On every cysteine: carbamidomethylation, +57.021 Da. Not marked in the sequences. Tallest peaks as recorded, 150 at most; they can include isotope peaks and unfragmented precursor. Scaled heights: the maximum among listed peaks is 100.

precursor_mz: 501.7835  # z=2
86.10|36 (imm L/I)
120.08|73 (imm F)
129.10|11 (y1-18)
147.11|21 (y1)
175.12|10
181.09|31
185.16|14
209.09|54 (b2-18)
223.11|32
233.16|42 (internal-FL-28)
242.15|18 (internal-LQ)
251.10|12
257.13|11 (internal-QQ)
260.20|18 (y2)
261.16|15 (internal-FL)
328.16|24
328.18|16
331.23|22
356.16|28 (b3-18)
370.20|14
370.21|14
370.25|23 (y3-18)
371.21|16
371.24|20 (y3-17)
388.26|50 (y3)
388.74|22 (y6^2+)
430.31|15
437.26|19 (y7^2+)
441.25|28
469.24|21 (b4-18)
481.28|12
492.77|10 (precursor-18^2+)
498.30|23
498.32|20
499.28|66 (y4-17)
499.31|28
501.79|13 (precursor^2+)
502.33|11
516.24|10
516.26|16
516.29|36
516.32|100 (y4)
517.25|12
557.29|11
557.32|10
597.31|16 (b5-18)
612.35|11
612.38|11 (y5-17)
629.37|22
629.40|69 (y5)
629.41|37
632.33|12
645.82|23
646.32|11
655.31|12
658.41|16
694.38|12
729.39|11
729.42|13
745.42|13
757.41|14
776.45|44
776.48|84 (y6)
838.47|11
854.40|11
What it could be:
#1 EPFLQQLK 0.90
PTMs: none | Theoretical neutral mass: 1001.5546 Da | Matched intensity: 55% | Cleavages seen: 7 of 7 | Precursor neutral mass: 1001.552 Da | Stretches of unproven order: none

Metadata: The sample was obtained from Homo sapiens. Conditions of this sample: material: induced pluripotent stem cells; strain: 32R1-P32. The proteins were cleaved with trypsin. The mass spectrometer was TripleTOF 5600.